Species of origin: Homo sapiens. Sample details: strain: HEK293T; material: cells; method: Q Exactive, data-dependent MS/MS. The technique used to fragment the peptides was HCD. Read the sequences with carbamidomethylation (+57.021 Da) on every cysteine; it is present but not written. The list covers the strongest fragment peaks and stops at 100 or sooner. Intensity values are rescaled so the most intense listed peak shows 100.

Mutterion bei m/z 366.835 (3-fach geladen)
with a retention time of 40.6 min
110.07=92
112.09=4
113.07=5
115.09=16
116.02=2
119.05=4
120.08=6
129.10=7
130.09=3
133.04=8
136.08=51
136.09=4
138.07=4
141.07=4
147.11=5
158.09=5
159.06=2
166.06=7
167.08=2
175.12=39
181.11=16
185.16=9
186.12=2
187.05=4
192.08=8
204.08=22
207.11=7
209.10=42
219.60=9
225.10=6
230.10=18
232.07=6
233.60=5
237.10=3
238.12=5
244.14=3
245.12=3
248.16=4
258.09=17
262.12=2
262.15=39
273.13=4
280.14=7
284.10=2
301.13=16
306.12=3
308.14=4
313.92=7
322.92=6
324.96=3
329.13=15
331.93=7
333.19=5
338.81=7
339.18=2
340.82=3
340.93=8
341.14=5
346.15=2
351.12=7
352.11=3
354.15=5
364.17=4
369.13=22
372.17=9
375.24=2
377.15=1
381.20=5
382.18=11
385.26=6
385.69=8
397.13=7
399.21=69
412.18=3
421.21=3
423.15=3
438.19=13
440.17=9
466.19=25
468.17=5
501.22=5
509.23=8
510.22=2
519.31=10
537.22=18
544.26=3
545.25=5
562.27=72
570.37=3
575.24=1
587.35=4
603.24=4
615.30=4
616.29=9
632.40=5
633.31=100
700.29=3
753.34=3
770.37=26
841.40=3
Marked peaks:
633.31: y5
110.07: imm(H)
562.27: y4
399.21: y3
136.08: imm(Y)
209.10: int(AH)
262.15: y2
175.12: y1
770.37: y6
466.19: b4
369.13: int(CAH)
204.08: int(CA-CO)
537.22: b5
230.10: a2
258.09: b2
301.13: a3
181.11: int(AH-CO)
329.13: b3
438.19: a4
382.18: y3-NH3
372.17: int(HAY)
440.17: int(CAHA)
616.29: y5-NH3
509.23: a5
385.69: y6 2+
133.04: imm(C(cam))
280.14: int(AHA)
225.10: int(HS)
232.07: int(CA)
381.20: y3-H2O
545.25: y4-NH3
233.60: b4 2+
501.22: y8 2+
158.09: y1-NH3
112.09: imm(R-NH3)
615.30: y5-H2O
421.21: y7 2+
544.26: y4-H2O
700.29: b6
753.34: y6-NH3
244.14: y2-H2O
245.12: y2-NH3
841.40: y7
Proposed peptide: PCAHAYHSR [confident]
Modified residues: only the fixed ones | Elemental formula: C46H67N17O13S | Monoisotopic mass: 1097.4825 Da | Intensity explained: 76% | Backbone bonds with an ion: 8 of 8 | From protein: E3 ubiquitin-protein ligase RNF167 (RNF167, Q9H6Y7) | Position in protein: 247-255 | Residues the ladder does not order: none